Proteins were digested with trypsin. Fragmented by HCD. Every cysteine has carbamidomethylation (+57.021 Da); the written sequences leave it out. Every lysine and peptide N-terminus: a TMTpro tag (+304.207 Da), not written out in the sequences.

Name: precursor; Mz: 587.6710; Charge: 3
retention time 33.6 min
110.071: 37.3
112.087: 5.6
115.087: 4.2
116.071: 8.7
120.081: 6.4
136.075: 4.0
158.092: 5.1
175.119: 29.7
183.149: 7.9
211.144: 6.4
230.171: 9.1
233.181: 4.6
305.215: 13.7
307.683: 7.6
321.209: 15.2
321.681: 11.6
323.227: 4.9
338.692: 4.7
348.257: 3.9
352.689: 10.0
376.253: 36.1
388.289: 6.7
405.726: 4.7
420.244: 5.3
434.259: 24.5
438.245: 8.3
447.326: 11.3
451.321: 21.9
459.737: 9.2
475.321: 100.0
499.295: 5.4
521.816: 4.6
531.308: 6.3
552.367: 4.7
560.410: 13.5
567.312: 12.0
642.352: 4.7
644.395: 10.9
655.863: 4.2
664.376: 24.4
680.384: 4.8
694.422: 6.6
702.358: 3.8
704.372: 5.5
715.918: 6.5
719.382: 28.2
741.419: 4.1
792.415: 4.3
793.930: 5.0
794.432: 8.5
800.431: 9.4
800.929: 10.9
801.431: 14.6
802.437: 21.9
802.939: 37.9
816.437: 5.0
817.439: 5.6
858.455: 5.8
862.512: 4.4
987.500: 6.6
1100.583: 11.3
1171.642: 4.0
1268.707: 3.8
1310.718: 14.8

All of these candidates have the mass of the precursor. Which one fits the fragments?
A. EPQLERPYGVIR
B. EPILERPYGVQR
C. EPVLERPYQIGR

Choice B (EPILERPYGVQR). Match counts for b and y ions: 4 for A, 9 for B and 4 for C.

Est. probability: 0.99
Identified fragments: 112.087 R-NH3 immonium, 136.075 Y immonium, 158.092 y1-NH3, 175.119 y1, 305.215 intact tag, 434.259 b1, 438.245 y7 2+, 521.816 b6 2+, 531.308 b2, 644.395 b3, 655.863 y11-NH3 2+, 664.376 y11 2+, 680.384 b9 2+, 702.358 y6-NH3, 719.382 y6, 858.455 y7-NH3, 987.500 y8-NH3, 1100.583 y9-NH3, 1310.718 y11-NH3